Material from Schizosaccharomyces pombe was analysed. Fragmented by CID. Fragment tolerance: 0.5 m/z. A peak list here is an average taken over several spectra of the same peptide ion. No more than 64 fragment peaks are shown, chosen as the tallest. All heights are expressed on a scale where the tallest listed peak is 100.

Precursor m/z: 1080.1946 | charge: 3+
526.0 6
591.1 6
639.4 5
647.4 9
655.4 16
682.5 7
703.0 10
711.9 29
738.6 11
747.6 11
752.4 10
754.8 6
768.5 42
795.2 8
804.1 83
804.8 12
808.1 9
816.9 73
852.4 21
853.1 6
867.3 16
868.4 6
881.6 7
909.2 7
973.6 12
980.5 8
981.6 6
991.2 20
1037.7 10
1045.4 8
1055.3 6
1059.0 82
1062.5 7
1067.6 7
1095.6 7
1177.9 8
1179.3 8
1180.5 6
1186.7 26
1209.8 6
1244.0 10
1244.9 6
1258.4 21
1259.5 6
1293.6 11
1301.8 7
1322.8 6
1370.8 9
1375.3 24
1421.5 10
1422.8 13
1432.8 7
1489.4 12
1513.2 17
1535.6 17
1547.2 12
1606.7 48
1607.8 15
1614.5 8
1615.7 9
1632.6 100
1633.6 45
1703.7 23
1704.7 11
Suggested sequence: NVTAIRPEWLIELAPNYYDLDDFDNNK (prob. 99%)
Mods: none; Chemical formula: C147H216N36O47; Theoretical neutral mass: 3237.5619 Da; Bonds covered: 20 of 26; Source protein: Probable pre-mRNA-splicing factor ATP-dependent RNA helicase prp43 (prp43, O42945); Species: Schizosaccharomyces pombe
Explained peaks: 591.1: b10++, 647.4: b11++, 655.4: b6, 711.9: b12++, 752.4: b7 or y6, 768.5: b13++, 804.1: b14++, 816.9: y13++, 852.4: y14++ or b15++, 867.3: y7, 868.4: y7 iso1, 881.6: b8, 973.6: y16++, 980.5: y8, 981.6: y8 iso1, 991.2: b17++, 1067.6: b9, 1095.6: y9, 1186.7: b20++, 1244.0: y20++ or b21++, 1258.4: y10, 1259.5: y10 iso1, 1293.6: b11, 1301.8: b22++, 1370.8: y22++, 1375.3: b23++, 1421.5: y11, 1422.8: b12, 1432.8: b24++, 1513.2: y25++, 1535.6: y12, 1547.2: b26++, 1606.7: b14, 1607.8: b14 iso1, 1632.6: y13, 1633.6: y13 iso1, 1703.7: y14, 1704.7: y14 iso1